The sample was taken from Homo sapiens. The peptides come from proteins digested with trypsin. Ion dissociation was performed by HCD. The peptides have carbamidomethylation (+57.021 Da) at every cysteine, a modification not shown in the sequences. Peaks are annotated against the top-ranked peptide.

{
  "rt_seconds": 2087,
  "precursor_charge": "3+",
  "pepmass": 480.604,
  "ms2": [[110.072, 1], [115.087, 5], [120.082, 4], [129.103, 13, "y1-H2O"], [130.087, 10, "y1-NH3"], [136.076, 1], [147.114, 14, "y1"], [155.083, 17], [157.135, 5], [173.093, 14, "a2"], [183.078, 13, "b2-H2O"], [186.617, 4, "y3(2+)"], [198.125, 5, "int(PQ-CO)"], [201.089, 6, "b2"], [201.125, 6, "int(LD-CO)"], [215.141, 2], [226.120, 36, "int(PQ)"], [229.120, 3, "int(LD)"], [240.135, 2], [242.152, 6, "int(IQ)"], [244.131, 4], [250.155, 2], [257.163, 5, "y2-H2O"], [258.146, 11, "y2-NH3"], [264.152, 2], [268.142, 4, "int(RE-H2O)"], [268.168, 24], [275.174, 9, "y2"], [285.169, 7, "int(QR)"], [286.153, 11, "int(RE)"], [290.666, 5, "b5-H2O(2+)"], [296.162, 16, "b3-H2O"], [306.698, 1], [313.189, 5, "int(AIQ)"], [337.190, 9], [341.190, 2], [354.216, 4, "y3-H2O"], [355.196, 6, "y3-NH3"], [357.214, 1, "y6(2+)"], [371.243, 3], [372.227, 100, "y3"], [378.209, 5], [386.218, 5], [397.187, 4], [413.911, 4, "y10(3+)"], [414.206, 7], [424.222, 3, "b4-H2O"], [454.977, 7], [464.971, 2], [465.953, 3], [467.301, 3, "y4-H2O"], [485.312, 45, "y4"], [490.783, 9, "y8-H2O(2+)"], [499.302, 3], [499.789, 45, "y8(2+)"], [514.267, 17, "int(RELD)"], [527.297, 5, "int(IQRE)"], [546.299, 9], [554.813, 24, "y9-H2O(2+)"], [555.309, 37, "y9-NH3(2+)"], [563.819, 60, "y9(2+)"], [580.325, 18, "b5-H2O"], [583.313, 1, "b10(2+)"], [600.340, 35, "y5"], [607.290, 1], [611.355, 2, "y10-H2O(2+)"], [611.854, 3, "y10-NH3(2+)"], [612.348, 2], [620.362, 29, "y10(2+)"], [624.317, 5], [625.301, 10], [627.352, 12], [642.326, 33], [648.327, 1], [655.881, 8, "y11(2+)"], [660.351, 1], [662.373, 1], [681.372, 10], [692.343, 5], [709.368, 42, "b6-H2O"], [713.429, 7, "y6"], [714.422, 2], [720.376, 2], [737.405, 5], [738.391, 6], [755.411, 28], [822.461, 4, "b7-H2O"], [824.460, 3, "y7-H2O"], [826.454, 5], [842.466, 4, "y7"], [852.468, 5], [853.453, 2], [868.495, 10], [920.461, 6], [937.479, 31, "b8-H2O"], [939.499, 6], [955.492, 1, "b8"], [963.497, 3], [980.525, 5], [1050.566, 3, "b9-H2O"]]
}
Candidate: EAIQRELDLPQK
Confidence: very high
Close rivals: n/a
Chemical formula: C62H106N18O21; Protein match: Activity-regulated cytoskeleton-associated protein (ARC, Q7LC44); Residues: 282-293; Protein's organism: Homo sapiens; Precursor neutral mass: 1438.790 Da; Order not fixed by the main ion series: none